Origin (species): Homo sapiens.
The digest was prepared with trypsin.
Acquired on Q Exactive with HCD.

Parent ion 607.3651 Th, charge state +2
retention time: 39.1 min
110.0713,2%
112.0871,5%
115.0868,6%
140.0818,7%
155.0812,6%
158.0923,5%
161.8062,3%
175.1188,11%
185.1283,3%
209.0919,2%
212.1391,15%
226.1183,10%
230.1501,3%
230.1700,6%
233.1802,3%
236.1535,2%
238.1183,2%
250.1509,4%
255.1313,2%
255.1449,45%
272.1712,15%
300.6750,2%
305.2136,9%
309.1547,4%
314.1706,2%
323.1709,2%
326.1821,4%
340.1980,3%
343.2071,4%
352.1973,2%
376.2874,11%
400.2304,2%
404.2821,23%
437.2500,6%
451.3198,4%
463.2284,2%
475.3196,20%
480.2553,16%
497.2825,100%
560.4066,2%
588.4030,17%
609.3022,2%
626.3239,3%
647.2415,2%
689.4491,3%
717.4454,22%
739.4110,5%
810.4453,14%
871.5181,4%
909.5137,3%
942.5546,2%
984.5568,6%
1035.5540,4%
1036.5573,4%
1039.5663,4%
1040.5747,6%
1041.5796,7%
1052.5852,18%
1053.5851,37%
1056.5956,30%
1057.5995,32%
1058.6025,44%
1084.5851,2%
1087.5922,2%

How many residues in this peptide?
It contains 9 residues.

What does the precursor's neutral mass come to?
It comes to 1212.716 Da, via (m/z − 1.00728) × 2.

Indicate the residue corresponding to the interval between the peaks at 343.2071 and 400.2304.
The separation is 57.0233, consistent with glycine (G) at residue mass 57.0215.

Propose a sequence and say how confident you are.
[+304.2071]-VAIEPGAPR
Probability: 99%
Close rivals: none

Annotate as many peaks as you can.
175.1188 -> y1, 272.1712 -> y2, 343.2071 -> y3, 400.2304 -> y4, 497.2825 -> y5, 626.3239 -> y6, 739.4110 -> y7, 810.4453 -> y8, 404.2821 -> b1, 475.3196 -> b2, 588.4030 -> b3, 717.4454 -> b4, 871.5181 -> b6, 942.5546 -> b7, 158.0923 -> y1-NH3, 255.1449 -> y2-NH3, 326.1821 -> y3-NH3, 480.2553 -> y5-NH3, 609.3022 -> y6-NH3, 376.2874 -> a1, 560.4066 -> a3, 689.4491 -> a4, 155.0812 -> internal-PG, 185.1283 -> internal-AI, 226.1183 -> internal-PGA, 314.1706 -> internal-AIE, 323.1709 -> internal-PGAP, 112.0871 -> immonium R-NH3, 305.2136 -> tag ion